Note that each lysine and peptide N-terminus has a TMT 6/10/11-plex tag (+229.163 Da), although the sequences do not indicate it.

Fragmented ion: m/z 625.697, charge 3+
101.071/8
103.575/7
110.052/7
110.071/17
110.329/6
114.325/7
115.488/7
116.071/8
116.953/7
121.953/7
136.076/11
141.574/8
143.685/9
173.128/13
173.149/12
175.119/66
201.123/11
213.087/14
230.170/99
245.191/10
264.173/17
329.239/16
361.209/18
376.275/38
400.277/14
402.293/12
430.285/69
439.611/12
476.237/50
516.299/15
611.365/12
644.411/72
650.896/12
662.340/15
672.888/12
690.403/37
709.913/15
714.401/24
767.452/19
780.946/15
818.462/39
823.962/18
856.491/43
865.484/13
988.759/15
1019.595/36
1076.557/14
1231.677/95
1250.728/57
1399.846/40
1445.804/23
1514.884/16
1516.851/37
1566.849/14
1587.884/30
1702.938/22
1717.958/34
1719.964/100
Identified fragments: 175.12 = y1 | 213.09 = internal PD | 230.17 = tag ion | 361.21 = b1 | 430.29 = y4 | 476.24 = b2 | 644.41 = y6 | 650.90 = y10++ | 662.34 = b4 | 672.89 = b8++ | 714.40 = b9-H2O++ | 856.49 = y8 | 1019.60 = b5 | 1231.68 = b7 | 1399.85 = y11 | 1445.80 = b9 | 1514.88 = y12 | 1516.85 = b10 | 1587.88 = b11
Best candidate: MDVSKPDLTAALR [confident]
Modifications: only the fixed ones; Formula: C76[13C]8H145N19[15N]2O24S; Intensity explained: 52%; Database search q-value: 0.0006; Measured neutral mass: 1874.069 Da; Cleavage: one end was not made by the enzyme

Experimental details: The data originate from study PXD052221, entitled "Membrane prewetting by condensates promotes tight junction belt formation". Material from Canis lupus familiaris was analysed. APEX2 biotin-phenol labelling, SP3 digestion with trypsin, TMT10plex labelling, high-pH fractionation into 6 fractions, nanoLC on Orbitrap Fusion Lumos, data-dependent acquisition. Protease used: trypsin. Mass spectrometer used: Orbitrap Fusion Lumos.